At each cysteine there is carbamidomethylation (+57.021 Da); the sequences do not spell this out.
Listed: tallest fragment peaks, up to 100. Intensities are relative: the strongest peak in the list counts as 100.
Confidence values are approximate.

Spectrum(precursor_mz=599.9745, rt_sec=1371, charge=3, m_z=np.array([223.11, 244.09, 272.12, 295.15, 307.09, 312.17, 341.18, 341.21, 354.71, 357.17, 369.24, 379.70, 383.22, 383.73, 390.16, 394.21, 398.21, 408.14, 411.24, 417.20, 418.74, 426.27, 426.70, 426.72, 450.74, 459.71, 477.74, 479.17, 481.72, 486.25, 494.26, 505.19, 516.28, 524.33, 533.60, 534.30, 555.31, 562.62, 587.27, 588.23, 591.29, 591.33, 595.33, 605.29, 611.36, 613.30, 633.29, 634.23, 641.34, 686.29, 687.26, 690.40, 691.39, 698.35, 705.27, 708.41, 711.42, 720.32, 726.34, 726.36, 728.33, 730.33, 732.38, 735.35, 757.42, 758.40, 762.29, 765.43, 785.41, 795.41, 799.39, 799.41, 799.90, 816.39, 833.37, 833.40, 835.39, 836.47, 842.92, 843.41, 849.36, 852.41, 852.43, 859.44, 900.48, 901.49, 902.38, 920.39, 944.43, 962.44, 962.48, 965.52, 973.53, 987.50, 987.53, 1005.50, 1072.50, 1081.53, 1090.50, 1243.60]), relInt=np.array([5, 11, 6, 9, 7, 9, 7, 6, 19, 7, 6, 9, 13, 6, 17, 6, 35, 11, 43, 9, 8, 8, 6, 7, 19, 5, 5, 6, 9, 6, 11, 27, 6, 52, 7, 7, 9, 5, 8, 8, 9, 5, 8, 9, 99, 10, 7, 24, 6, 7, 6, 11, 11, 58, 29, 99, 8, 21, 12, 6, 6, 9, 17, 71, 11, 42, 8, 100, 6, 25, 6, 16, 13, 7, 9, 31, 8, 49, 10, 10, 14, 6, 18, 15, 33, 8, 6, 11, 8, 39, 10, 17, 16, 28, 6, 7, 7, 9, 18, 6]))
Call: ISKPEYDEAGPSIVHR
Confidence: confident, 99%
Chemical formula: C79H124N22O26
Precursor error: -2.2 ppm
Matched intensity: 55%
From protein: Actin, gamma-enteric smooth muscle (ACTG2, P63267)
Location: 358-373
Neutral mass: 1796.902 Da
Order not fixed by the main ion series: Y6-D7, H15-R16
Explained peaks: y2 312.17; y6(2+) 354.71; y7(2+) 383.22; internal PEY 390.16; y3-17 394.21; y3 411.24; b7(2+) 417.20; y8(2+) 418.74; b4 426.27; internal YDEA 479.17; b8(2+) 481.72; internal PEYD 505.19; y4 524.33; internal PSIVH 534.30; b5 555.31; y5 611.36; y11-18(2+) 613.30; internal PEYDE 634.23; y6-18 690.40; y6-17 691.39; internal PEYDEA 705.27; y6 708.41; y13-18(2+) 726.34; y13(2+) 735.35; y7 765.43; y14(2+) 799.41; b7 833.40; y8 836.47; y15(2+) 842.92; b8-18 944.43; b8 962.44; y9 965.52; b10-18 1072.50; b10 1090.50; y11 1243.60

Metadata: Biological source: Homo sapiens. The sample: material: esophagogastric junction tissue. The protease used was trypsin. The data come from autoflex.